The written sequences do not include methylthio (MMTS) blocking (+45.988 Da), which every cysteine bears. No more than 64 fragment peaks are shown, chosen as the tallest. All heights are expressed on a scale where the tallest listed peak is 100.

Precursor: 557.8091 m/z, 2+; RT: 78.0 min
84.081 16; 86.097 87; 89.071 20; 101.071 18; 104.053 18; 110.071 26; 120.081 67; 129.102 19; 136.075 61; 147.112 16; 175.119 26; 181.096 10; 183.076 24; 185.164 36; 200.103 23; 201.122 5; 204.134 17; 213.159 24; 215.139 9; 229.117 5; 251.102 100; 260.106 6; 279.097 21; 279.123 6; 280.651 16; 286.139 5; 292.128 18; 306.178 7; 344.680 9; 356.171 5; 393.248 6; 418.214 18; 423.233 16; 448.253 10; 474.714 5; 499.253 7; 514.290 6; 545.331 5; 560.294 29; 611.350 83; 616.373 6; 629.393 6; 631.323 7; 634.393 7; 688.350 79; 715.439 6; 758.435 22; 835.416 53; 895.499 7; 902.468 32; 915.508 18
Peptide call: AQEQIDLIGK
Match confidence: probable, 90%
Runners-up: none found
Mods: none
Formula: C48H83N13O17
Error: +0.6 ppm
Protein's organism: Saccharomyces cerevisiae
Measured neutral mass: 1113.604 Da
Matched peaks: 86.097 = L/I immonium; 183.076 = b(2)-NH3; 200.103 = b(2); 129.102 = y(1)-H2O; 101.071 = Q immonium; 915.508 = y(8); 204.134 = y(2); 84.081 = K-NH3 immonium; 147.112 = y(1); 545.331 = y(5)

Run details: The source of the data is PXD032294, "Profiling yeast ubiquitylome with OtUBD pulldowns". Taxonomy: Saccharomyces cerevisiae. Sample conditions: material: whole cell lysate, affinity pulldown eluate; medium: YPD; time: mid-exponential phase. The protease used was trypsin. The mass spectrometer used for acquisition was Q Exactive.